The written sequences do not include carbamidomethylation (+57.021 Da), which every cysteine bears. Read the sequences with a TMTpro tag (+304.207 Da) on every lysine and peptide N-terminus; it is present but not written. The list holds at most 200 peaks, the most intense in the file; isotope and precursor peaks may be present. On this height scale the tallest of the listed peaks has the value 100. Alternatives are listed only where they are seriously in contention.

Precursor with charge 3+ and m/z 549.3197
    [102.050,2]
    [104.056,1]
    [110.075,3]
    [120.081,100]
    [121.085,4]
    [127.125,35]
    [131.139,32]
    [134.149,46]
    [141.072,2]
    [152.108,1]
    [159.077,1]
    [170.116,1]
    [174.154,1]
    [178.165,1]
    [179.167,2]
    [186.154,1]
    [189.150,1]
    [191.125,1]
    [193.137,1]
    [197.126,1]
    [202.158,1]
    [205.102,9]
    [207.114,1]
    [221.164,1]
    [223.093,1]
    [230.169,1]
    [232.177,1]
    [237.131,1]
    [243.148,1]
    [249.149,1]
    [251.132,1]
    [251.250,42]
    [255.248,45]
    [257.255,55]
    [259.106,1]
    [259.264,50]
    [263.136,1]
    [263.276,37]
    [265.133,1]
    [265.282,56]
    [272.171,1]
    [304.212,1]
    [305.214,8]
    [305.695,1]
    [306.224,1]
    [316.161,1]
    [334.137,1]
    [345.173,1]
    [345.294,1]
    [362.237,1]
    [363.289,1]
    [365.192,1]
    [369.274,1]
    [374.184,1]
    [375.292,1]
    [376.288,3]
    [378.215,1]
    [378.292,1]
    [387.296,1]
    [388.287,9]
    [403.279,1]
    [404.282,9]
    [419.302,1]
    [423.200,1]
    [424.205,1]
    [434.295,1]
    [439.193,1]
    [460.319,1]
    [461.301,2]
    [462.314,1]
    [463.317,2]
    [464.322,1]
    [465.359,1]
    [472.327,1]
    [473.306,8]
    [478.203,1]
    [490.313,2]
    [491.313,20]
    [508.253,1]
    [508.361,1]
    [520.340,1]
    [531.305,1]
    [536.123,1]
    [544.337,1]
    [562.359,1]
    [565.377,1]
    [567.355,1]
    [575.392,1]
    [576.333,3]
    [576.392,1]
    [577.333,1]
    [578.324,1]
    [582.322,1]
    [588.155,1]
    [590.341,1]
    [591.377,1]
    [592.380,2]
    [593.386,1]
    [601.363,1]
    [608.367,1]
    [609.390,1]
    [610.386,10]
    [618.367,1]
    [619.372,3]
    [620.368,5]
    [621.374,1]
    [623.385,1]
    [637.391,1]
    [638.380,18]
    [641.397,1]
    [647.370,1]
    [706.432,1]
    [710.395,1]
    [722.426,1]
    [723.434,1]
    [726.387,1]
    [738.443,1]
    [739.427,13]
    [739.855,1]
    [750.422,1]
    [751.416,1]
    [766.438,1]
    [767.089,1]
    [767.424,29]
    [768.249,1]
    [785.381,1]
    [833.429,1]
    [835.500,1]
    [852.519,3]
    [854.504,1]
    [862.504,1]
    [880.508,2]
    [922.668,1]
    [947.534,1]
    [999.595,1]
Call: VSFELFAD[Dehydrated]K 0.85
Mods: dehydration on D8; Chemical formula: C66[13C]14H122N12[15N]4O20; Calculated monoisotopic mass: 1644.9372 Da; Mass error: +0.0 ppm; Share of listed intensity explained: 50%; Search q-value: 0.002; Order not shown by the fragments: A7-K9
Fragment ions: 120.081 = imm. F, 121.085 = imm. F iso1, 127.125 = tag reporter, 131.139 = tag reporter, 134.149 = tag reporter, 305.214 = tag ion, 376.288 = a1+, 404.282 = b1+, 434.295 = y1-NH3+, 463.317 = a2+, 464.322 = a2+ iso1, 473.306 = b2-H2O+, 491.313 = b2+, 531.305 = y2-NH3+, 578.324 = y7++, 601.363 = y3-H2O+, 610.386 = a3+, 619.372 = y3+, 620.368 = b3-H2O+, 621.374 = b3-H2O+ iso1, 638.380 = b3+, 739.427 = a4+, 766.438 = y4+, 767.424 = b4+, 852.519 = a5+, 862.504 = b5-H2O+, 880.508 = b5+

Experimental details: The sample under study is from Cricetulus griseus. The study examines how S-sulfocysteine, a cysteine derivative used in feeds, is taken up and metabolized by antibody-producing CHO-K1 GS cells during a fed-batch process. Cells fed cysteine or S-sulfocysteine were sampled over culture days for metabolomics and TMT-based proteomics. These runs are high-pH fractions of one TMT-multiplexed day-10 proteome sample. Experimental condition: run type: fraction series; strain: CHO-K1 GS; material: cells; extract: tryptic peptides, high pH reversed-phase fraction; fraction: fraction 4. enzyme=trypsin. Run on timsTOF Pro.